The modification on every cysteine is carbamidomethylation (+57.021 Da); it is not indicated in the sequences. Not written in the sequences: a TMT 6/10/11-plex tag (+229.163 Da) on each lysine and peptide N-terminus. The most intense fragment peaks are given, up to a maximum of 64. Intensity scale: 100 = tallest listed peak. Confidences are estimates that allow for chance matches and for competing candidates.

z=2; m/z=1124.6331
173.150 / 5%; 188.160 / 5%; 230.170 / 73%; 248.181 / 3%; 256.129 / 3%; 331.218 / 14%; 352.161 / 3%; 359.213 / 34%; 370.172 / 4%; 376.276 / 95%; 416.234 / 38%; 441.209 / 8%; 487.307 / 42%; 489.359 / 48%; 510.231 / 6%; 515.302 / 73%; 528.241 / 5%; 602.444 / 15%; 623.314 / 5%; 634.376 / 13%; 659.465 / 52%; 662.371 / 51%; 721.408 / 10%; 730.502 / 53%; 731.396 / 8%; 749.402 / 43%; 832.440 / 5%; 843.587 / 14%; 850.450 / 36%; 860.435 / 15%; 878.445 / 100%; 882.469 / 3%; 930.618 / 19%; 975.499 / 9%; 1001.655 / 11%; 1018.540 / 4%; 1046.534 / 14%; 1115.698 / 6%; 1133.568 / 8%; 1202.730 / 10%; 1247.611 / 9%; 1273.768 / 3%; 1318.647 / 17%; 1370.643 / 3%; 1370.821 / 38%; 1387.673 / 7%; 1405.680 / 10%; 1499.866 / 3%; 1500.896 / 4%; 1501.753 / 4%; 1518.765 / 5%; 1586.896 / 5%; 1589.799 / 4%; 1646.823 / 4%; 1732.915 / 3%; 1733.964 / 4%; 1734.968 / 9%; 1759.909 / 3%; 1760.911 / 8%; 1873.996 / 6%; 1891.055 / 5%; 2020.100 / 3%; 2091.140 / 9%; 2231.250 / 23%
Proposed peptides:
#1 EGVFSEPASNASIAGLIK: firm, 99%
Modifications: only the fixed ones
Intensity explained: 90%
Bonds covered: 17 of 17
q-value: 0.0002
Measured neutral mass: 2247.252 Da
Order not shown by the fragments: none
Peak labels: 376.276 y1; 489.359 y2; 602.444 y3; 659.465 y4; 730.502 y5; 843.587 y6; 930.618 y7; 1001.655 y8; 1115.698 y9; 1202.730 y10; 1273.768 y11; 1370.821 y12; 1499.866 y13; 1586.896 y14; 1733.964 y15; 359.213 b1; 416.234 b2; 515.302 b3; 662.371 b4; 749.402 b5; 878.445 b6; 975.499 b7; 1046.534 b8; 1133.568 b9; 1247.611 b10; 1318.647 b11; 1405.680 b12; 1518.765 b13; 1589.799 b14; 1646.823 b15; 1759.909 b16; 731.396 b5-H2O; 860.435 b6-H2O; 1387.673 b12-H2O; 331.218 a1; 487.307 a3; 634.376 a4; 721.408 a5; 850.450 a6; 1018.540 a8; 256.129 int(PAS); 370.172 int(PASN); 441.209 int(PASNA); 528.241 int(PASNAS); 230.170 whole tag

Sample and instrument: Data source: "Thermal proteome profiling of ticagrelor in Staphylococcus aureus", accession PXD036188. The sample originates from Staphylococcus aureus. Experimental condition: tmt mix: ticagrelor doses and temperatures (2D thermal proteome profiling). The proteins were cleaved with trypsin. Data acquired on Q Exactive.